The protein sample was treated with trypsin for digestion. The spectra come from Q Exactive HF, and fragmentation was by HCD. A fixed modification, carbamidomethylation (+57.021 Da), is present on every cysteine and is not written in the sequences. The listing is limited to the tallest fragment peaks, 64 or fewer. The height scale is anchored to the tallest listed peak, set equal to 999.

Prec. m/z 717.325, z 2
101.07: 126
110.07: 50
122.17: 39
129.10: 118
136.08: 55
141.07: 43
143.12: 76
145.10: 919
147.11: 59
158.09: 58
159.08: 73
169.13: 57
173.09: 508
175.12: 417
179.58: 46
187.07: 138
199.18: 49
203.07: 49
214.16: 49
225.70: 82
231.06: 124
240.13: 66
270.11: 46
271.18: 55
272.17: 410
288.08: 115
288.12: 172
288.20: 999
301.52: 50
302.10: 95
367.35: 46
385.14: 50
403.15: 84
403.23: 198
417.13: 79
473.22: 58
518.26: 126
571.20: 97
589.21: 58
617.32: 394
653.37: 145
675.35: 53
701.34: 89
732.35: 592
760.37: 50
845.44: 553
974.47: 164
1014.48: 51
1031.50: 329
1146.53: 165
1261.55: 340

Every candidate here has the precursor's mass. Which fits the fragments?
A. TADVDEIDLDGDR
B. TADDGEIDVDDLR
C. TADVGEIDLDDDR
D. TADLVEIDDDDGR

(B)

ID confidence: confident
Ions assigned: 175.12 (y1 +R), 288.20 (y2 +L), 403.23 (y3 +D), 518.26 (y4 +D), 617.32 (y5 +V), 732.35 (y6 +D), 845.44 (y7 +I), 974.47 (y8 +E), 1031.50 (y9 +G), 1146.53 (y10 +D), 1261.55 (y11 +D), 173.09 (b2 +TA), 288.12 (b3 +D), 403.15 (b4 +D), 589.21 (b6 +GE), 158.09 (y1-NH3), 271.18 (y2-NH3), 1014.48 (y9-NH3), 270.11 (b3-H2O), 385.14 (b4-H2O), 571.20 (b6-H2O), 145.10 (a2), 159.08 (int. AD-CO), 187.07 (int. AD), 203.07 (int. DD-CO), 231.06 (int. DD), 288.08 (int. DDG), 302.10 (int. ADD)